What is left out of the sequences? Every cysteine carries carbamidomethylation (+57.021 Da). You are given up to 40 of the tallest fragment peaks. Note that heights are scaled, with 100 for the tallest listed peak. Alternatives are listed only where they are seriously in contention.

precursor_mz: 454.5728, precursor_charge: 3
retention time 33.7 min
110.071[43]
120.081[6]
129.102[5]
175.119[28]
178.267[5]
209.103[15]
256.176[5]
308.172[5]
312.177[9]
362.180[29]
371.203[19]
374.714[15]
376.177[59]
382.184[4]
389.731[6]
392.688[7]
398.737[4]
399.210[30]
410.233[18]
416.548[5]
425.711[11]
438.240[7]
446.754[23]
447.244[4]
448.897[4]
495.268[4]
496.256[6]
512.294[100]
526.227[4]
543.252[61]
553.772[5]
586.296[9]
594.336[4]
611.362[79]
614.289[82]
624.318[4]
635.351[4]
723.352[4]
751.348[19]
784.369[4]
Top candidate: RVN(deam)GDAHVISHR (99%)
Calculated monoisotopic mass: 1360.6960 Da; Explained intensity: 86%; Bond coverage: 9 of 11; Protein match: Phosphatidylethanolamine N-methyltransferase (CHO2, P05374); Position in protein: 846-857; Protein's organism: Saccharomyces cerevisiae; Precursor neutral mass: 1360.697 Da
Labelled peaks: y4 at 512.294 | b6 at 614.289 | y5 at 611.362 | b5 at 543.252 | b7^2 at 376.177 | H immonium at 110.071 | y3 at 399.210 | y1 at 175.119 | b3 at 371.203 | b7 at 751.348 | y7^2 at 410.233 | internal-AH at 209.103 | y6^2 at 374.714 | b8^2 at 425.711 | a6 at 586.296 | y2 at 312.177 | y9^2 at 496.256 | b2-17^2 at 120.081 | b2 at 256.176 | internal-AHV at 308.172 | y10^2 at 553.772 | a7 at 723.352 | precursor-17^3 at 448.897 | b5-17 at 526.227 | y5-17 at 594.336 | y4-17 at 495.268 | y3-17 at 382.184

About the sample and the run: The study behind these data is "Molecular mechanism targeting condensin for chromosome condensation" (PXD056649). The sample derives from Saccharomyces cerevisiae. Experimental condition: material: recombinant full-length Sgo1 with condensin holo-complex; treatment: BS3 crosslinking; extract: gel band, GluC then trypsin digest. enzyme=trypsin. Spectra were acquired on Orbitrap Fusion Lumos.